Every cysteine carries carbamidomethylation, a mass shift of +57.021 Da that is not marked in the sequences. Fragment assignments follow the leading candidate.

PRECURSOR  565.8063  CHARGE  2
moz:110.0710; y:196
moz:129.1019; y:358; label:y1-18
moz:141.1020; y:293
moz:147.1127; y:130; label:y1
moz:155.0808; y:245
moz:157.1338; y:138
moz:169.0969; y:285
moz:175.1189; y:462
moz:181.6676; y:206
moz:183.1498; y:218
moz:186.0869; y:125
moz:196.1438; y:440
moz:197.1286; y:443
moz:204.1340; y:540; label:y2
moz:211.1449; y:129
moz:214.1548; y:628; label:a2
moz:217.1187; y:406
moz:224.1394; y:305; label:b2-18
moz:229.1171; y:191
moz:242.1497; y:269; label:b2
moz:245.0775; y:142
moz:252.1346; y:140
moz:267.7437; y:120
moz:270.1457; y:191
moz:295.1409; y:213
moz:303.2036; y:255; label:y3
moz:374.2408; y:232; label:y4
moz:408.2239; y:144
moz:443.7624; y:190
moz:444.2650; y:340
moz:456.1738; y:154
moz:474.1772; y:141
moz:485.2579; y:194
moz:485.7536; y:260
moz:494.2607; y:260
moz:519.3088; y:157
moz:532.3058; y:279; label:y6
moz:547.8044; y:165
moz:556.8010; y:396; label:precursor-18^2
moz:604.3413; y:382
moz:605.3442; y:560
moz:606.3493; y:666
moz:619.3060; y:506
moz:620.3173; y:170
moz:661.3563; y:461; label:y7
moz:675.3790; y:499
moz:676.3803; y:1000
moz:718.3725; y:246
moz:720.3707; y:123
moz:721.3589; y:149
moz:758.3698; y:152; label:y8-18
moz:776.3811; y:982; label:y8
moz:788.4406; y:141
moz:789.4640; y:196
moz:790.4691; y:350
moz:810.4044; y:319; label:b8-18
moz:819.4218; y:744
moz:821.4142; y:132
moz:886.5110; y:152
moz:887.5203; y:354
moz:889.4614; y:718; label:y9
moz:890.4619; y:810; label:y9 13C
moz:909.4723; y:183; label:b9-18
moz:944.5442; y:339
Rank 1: QLIDEGTAVGK 99%
Chemical formula: C48H83N13O18 | Matched intensity: 35% | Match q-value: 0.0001 | Protein: Medium/long-chain-fatty-acid--CoA ligase FadD17 (fadD1, P72007) | Position in protein: 498-508 | Taxon: Mycobacterium tuberculosis

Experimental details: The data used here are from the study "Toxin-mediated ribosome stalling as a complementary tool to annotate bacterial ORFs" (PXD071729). Sample organism: Mycobacterium tuberculosis H37Rv. The proteins were cleaved with trypsin. The data come from Orbitrap Eclipse.